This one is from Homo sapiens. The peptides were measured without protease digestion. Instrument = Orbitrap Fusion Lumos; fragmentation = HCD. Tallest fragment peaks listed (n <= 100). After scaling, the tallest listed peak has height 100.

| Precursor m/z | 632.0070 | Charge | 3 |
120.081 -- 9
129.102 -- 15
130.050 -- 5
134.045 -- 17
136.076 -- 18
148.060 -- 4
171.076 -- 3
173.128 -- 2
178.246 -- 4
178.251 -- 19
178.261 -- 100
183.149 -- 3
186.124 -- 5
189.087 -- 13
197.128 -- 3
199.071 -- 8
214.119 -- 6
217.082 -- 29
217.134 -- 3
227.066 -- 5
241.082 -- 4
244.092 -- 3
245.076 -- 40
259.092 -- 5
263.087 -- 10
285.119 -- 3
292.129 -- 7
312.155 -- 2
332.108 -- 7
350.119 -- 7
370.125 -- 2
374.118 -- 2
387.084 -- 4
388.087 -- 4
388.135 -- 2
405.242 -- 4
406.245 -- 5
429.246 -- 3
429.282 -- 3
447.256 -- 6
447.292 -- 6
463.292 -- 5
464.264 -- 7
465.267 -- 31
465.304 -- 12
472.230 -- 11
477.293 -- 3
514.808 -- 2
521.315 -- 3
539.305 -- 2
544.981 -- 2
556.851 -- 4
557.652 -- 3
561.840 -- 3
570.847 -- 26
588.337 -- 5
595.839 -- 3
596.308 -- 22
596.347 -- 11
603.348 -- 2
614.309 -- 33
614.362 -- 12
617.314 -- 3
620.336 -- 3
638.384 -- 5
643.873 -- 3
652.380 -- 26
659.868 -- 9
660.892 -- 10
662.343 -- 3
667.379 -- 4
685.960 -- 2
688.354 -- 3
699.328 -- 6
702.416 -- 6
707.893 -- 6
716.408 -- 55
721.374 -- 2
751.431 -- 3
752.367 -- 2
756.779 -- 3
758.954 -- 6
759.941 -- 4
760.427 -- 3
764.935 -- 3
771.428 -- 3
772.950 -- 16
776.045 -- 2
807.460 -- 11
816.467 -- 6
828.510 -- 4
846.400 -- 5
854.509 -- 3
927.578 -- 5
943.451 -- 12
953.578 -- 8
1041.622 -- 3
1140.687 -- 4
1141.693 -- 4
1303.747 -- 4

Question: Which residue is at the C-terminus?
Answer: D, aspartate.

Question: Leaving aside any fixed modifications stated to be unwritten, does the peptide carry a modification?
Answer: No modifications to list.

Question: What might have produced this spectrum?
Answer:
- LPGRKYIVNVYQISED | near certain, 99%

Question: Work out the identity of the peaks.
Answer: 134.045 y1 | 136.076 imm Y | 183.149 a2 | 245.076 y2-H2O | 263.087 y2 | 332.108 y3-H2O | 350.119 y3 | 406.245 b7-NH3²⁺ | 521.315 b9²⁺ | 561.840 b10-H2O²⁺ | 570.847 b10²⁺ | 652.380 b11²⁺ | 707.893 b12-NH3²⁺ | 716.408 b12²⁺ | 772.950 b13²⁺ | 807.460 b14-H2O²⁺ | 816.467 b14²⁺ | 828.510 b7 | 927.578 b8 | 1041.622 b9 | 1140.687 b10 | 1141.693 b10 iso1 | 1303.747 b11
Further peaks fit a co-eluting peptide: AGDLQKKLVPFATELHE, charge 3, m/z 632.68; its peaks: 148.060 y1 | 244.092 b3 | 285.119 y2 | 699.328 y6 | 846.400 y7 | 854.509 b8 | 943.451 y8 | 953.578 b9